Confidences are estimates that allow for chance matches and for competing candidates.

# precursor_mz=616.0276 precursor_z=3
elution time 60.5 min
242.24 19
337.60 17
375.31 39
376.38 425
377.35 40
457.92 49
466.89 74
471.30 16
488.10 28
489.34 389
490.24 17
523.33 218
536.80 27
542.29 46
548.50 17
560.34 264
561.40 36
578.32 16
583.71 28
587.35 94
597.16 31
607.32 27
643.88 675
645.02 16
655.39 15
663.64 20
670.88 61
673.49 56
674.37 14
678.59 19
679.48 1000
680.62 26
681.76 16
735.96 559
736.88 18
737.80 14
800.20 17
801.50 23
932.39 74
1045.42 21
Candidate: (tmt)-TQDGETALQLAIK(tmt)
Confidence in the match: secure
Also possible: -
PTMs: a TMT 6/10/11-plex tag on the N-terminus and a TMT 6/10/11-plex tag on K13
Formula: C75[13C]8H142N18[15N]2O26
Monoisotopic mass: 1845.0613 Da
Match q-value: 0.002
Order taken from the database: T1-A7
Explained peaks: 679.48 b11++, 643.88 b10++, 735.96 b12++, 376.38 y1+, 489.34 y2+, 560.34 y3+, 523.33 b8++, 587.35 b9++, 932.39 b7+, 466.89 b7++, 673.49 y4+, 542.29 y3-H2O+, 377.35 y1+ isotope, 561.40 y3+ isotope, 801.50 y5+, 1045.42 b8+, 490.24 y2+ isotope, 674.37 y4+ isotope

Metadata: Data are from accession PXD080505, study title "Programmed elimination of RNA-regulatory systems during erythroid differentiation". Organisms in this study: Homo sapiens and Mus musculus. Conditions of this sample: material: sorted blood reticulocytes; method: TMT multiplexed, SPS-MS3 with FAIMS; fraction: BPRP fraction 05. Protease: trypsin. The fragmentation method was CID. Fragment tolerance: 0.5 m/z.